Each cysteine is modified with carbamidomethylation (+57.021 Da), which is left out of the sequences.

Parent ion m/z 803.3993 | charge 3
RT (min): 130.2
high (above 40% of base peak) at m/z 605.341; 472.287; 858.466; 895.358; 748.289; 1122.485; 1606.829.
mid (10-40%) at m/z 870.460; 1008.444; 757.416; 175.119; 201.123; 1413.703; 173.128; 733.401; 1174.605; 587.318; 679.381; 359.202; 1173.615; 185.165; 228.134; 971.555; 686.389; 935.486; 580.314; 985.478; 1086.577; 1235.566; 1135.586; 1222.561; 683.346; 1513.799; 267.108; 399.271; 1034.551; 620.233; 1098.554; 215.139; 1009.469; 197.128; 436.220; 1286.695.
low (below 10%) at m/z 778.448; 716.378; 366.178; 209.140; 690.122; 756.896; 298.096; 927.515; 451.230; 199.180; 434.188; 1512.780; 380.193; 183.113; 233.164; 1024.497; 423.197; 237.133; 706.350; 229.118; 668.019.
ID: CHHNAQFLNLSDITAVDIPSR
ID confidence: 0.99
Modifications: only the fixed ones | Monoisotopic mass: 2407.1703 Da | Error: +2.4 ppm | Bonds covered: 16 of 20 | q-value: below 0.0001 | From protein: NADH dehydrogenase [ubiquinone] iron-sulfur protein 3, mitochondrial (A0A3Q0KJ51) | Order taken from the database: C1-H2, H3-A5, P19-S20
Annotated peaks:
m/z 173.128: int(LS-CO)
m/z 175.119: y1
m/z 183.113: int(LS-H2O)
m/z 197.128: int(IT-H2O)
m/z 201.123: int(LS)
m/z 215.139: int(IT)
m/z 228.134: y4-NH3(2+)
m/z 229.118: int(DI)
m/z 298.096: b2
m/z 359.202: y3
m/z 472.287: y4
m/z 587.318: y5
m/z 620.233: b5
m/z 686.389: y6
m/z 748.289: b6
m/z 757.416: y7
m/z 858.466: y8
m/z 895.358: b7
m/z 971.555: y9
m/z 1008.444: b8
m/z 1086.577: y10
m/z 1122.485: b9
m/z 1173.615: y11
m/z 1235.566: b10
m/z 1286.695: y12
m/z 1513.799: y14

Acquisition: Taxon: Schistosoma mansoni. The proteins underwent trypsin digestion.